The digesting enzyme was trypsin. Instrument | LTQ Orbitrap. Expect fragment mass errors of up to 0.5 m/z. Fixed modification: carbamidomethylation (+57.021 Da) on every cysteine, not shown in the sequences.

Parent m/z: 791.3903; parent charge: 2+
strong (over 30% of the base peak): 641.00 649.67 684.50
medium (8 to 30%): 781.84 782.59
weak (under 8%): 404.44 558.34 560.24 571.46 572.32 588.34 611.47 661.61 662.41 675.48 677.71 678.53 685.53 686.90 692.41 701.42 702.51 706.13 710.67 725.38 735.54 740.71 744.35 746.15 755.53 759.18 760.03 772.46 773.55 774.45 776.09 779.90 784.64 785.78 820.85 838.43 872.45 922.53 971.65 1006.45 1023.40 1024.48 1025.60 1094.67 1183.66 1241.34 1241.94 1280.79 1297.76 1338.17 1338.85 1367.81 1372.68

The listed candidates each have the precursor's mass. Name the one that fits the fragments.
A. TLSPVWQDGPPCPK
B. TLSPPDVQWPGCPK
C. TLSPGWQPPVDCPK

B. For the b and y ions, the match counts are 8 for A, 16 for B and 8 for C.

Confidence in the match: 99%
What each peak is: 558.34 is y5; 744.35 is y6; 872.45 is y7; 971.65 is y8; 1280.79 is y11; 641.00 is y11++; 684.50 is y12++; 838.43 is b8; 1024.48 is b9; 1338.85 is b12; 675.48 is y12-H2O++; 782.59 is prec-H2O++; 1025.60 is b9 13C